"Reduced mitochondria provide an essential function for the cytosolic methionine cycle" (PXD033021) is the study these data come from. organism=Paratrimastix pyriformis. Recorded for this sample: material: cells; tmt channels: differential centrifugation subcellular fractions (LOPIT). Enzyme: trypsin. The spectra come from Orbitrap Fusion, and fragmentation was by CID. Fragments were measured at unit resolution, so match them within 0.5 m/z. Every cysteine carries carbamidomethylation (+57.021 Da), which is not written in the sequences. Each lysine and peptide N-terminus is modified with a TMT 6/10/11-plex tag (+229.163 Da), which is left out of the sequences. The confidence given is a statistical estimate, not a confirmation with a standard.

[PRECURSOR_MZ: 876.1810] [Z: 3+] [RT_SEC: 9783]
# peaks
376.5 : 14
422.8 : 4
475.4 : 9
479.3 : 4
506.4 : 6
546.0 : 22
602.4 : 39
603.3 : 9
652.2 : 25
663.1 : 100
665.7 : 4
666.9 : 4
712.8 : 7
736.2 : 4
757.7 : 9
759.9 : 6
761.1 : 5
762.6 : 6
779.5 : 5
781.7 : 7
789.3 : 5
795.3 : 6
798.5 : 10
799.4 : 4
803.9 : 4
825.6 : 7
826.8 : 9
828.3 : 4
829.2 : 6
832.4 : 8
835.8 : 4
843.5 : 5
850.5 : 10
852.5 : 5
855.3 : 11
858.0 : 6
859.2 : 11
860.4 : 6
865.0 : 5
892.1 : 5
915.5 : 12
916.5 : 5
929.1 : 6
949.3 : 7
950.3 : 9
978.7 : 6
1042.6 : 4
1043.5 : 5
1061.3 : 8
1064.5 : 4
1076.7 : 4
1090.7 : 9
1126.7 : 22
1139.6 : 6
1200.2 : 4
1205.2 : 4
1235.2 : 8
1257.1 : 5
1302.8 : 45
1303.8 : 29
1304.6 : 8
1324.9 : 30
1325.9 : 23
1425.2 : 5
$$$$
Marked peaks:
| m/z | ion |
|---|---|
| 376.5 | y1 |
| 475.4 | y2 |
| 546.0 | b8²⁺ |
| 602.4 | b9²⁺ |
| 652.2 | b10²⁺ |
| 663.1 | y11²⁺ |
| 798.5 | b13²⁺ |
| 825.6 | y14²⁺ |
| 832.4 | y6 |
| 1076.7 | b19²⁺ |
| 1090.7 | b8 |
| 1302.8 | b10 |
| 1303.8 | b10 isotope |
| 1324.9 | y11 |
| 1325.9 | y11 isotope |
Best candidate: LTSMVTDLIVPPVQAAASQVK (very likely)
Modifications: only the fixed ones
Molecular formula: C112[13C]8H206N26[15N]2O34S
Precursor error: +1.2 ppm
Intensity explained: 54%
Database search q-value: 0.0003
Species: Paratrimastix pyriformis